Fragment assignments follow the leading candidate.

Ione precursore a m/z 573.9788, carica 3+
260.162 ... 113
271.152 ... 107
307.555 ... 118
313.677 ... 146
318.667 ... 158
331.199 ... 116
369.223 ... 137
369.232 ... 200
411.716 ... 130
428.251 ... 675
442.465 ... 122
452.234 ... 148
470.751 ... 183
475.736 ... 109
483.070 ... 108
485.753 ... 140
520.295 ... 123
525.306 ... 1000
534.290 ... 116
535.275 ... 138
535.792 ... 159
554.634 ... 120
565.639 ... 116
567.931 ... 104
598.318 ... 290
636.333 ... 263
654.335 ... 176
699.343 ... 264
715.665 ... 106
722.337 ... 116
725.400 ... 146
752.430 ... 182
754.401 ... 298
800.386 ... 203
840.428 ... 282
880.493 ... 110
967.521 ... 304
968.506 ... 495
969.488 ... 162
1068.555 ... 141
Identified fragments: y(3) +PSK at 331.199 | y(4) +P at 428.251 | y(5) +P at 525.306 | y(7) +VQ at 752.430 | y(8) +Q at 880.493 | y(9) +S at 967.521 | b(4) at 452.234 | b(6) +TT at 654.335 | b(8) +VS at 840.428 | b(9) +Q at 968.506 | b(10)^2 +V at 534.290 | b(11)^2 +Q at 598.318 | b(5)-H2O at 535.275 | b(6)-H2O at 636.333 | b(6)-H2O^2 at 318.667 | b(8)-H2O^2 at 411.716 | b(9)-H2O^2 at 475.736
Best match: RGTHTTVSQVQPPPSK
Match confidence: very high, 99%
Elemental formula: C73H122N24O24 | Matched intensity: 58% | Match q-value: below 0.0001 | From protein: NCK-interacting protein with SH3 domain (NCKIPSD, Q9NZQ3) | Position in protein: 249-264 | Precursor neutral mass: 1718.915 Da

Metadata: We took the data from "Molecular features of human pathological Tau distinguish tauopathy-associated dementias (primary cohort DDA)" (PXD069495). Source species: Homo sapiens. The sample: material: cerebral cortex; clinical group: chronic traumatic encephalopathy; extract: sarkosyl-insoluble fraction. Peptides were produced with trypsin as the protease. The instrument was timsTOF Pro.